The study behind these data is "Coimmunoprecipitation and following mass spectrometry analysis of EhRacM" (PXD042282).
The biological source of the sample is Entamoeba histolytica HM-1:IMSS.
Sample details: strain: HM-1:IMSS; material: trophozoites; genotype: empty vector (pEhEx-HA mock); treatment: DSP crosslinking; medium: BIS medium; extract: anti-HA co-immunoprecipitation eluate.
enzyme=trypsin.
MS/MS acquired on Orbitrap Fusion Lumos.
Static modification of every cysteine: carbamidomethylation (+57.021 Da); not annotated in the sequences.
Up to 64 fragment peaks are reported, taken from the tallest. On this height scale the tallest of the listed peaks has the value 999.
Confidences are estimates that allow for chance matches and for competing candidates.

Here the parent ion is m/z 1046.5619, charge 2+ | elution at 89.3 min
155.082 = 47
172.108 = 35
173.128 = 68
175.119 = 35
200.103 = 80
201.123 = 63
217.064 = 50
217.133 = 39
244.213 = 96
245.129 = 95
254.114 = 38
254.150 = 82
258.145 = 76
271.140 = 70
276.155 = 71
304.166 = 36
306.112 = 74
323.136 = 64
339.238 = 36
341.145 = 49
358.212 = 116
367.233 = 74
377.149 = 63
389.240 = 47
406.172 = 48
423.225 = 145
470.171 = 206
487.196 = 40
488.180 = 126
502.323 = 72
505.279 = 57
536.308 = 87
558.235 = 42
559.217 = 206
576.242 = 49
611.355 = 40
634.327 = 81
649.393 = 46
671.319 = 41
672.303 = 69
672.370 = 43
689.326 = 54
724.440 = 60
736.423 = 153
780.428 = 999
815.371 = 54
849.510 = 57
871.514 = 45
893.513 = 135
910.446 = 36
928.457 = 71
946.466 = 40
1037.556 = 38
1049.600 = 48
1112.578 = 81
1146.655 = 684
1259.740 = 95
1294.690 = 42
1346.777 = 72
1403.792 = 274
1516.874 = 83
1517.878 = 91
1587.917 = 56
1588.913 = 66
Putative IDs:
  QAASM(+15.99)ALGSLPGVIPFLFEK (99%)
Error: +0.9 ppm
Share of listed intensity explained: 81%
Cleavages seen: 14 of 19
Protein match: Putative transcription enhancer protein (EHI_140650, C4M3N7)
Species: Entamoeba histolytica
Precursor neutral mass: 2091.109 Da
Residues the ladder does not order: Q1-A2, S4-M5, G12-V13, P15-F16, E19-K20
Marked peaks:
155.082 = 47 int. PG
172.108 = 35 a2
173.128 = 68 int. SL-CO
175.119 = 35 n/a
200.103 = 80 b2
201.123 = 63 int. SL
217.064 = 50 n/a
217.133 = 39 int. PF-CO
244.213 = 96 n/a
245.129 = 95 int. PF
254.114 = 38 b3-NH3
254.150 = 82 int. PGV
258.145 = 76 y2-H2O
271.140 = 70 b3
276.155 = 71 y2
304.166 = 36 n/a
306.112 = 74 int. ASM(+15.99)
323.136 = 64 n/a
339.238 = 36 n/a
341.145 = 49 b4-NH3
358.212 = 116 int. IPF
367.233 = 74 int. LPGV
377.149 = 63 int. AASM(+15.99)
389.240 = 47 n/a
406.172 = 48 n/a
423.225 = 145 y3
470.171 = 206 n/a
487.196 = 40 b5-H2O
488.180 = 126 b5-NH3
502.323 = 72 n/a
505.279 = 57 int. PFLF
536.308 = 87 y4
558.235 = 42 b6-H2O
559.217 = 206 b6-NH3
576.242 = 49 b6
611.355 = 40 int. PGVIPF
634.327 = 81 int. PFLFE
649.393 = 46 n/a
671.319 = 41 b7-H2O
672.303 = 69 b7-NH3
672.370 = 43 n/a
689.326 = 54 b7
724.440 = 60 n/a
736.423 = 153 n/a
780.428 = 999 y6
815.371 = 54 b9-H2O
849.510 = 57 n/a
871.514 = 45 n/a
893.513 = 135 y7
910.446 = 36 n/a
928.457 = 71 b10-H2O
946.466 = 40 b10
1037.556 = 38 precursor-H2O²⁺
1049.600 = 48 y9
1112.578 = 81 n/a
1146.655 = 684 y10
1259.740 = 95 y11
1294.690 = 42 b14-H2O
1346.777 = 72 y12
1403.792 = 274 y13
1516.874 = 83 y14
1517.878 = 91 y14 isotope
1587.917 = 56 y15
1588.913 = 66 y15 isotope